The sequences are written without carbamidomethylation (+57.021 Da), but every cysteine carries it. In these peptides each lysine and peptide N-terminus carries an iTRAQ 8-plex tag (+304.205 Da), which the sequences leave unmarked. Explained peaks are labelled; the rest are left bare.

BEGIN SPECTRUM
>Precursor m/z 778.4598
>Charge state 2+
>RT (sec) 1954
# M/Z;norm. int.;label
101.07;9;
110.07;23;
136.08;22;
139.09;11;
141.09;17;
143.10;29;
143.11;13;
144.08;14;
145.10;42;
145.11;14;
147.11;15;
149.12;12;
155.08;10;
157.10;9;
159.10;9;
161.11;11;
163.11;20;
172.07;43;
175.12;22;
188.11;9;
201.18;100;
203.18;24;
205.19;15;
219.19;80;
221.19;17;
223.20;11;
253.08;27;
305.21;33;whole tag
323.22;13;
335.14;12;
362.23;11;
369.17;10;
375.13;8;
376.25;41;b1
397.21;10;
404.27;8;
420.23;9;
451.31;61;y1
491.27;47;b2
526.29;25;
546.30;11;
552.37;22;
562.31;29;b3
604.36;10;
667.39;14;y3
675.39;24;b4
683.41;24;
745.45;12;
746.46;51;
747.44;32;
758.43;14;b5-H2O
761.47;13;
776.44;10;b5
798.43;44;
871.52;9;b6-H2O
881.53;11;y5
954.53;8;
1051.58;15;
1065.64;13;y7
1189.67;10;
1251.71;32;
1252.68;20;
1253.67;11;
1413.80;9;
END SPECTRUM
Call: ADAITISEK [0.99]
Monoisotopic mass: 1554.9078 Da
Error: -1.8 ppm
Intensity explained: 22%
Cleavages seen: 7 of 8
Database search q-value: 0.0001
Protein: Carbonic anhydrase (L7VX65)
Protein's organism: Penaeus vannamei
Peptide ends: one end was not made by the enzyme
Stretches of unproven order: S7-E8

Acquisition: Biological source: Penaeus vannamei. The sample: material: hepatopancreas; treatment: white spot syndrome virus infection; time: 12 h post infection. Digest: trypsin. The instrument in this experiment was Q Exactive HF.